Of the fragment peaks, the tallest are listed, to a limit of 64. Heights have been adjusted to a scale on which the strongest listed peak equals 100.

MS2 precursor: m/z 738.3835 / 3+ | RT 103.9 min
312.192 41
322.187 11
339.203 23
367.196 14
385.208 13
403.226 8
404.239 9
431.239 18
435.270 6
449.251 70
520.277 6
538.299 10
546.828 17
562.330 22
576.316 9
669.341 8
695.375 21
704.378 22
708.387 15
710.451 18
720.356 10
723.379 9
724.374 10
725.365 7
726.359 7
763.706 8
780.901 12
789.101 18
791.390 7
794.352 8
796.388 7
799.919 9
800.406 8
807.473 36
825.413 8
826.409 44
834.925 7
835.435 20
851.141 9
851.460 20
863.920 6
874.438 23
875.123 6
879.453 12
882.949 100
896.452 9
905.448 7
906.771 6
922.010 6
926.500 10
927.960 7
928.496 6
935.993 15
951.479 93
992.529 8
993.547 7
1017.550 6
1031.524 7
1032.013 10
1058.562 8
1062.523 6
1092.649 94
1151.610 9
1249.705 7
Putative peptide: NDILNLFHAIGEENAIHPPV, 90%
PTMs: none; Molecular formula: C100H153N27O30; Calculated mass: 2212.1277 Da; Precursor error: +0.5 ppm; Explained intensity: 45%; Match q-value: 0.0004; Neutral mass: 2212.129 Da
Ions assigned:
  882.95 b16++
  951.48 b17++
  449.25 y4+
  826.41 b15++
  312.19 y3+
  874.44 b16-NH3++
  562.33 y5+
  431.24 y4-H2O+
  935.99 y17++
  879.45 y16++
  322.19 int. HAI
  1151.61 b10+
  576.32 b10++
  669.34 b12++
  992.53 y18++
  1062.52 y10+

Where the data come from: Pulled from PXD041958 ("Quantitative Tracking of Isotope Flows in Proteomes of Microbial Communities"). The sample: organism: acid mine drainage microbial community; material: biofilm; time: time point 0; setting: laboratory bioreactor, 40 °C, aerobic. Digested with trypsin. Fragment spectra were generated by CID and measured on LTQ Orbitrap Velos.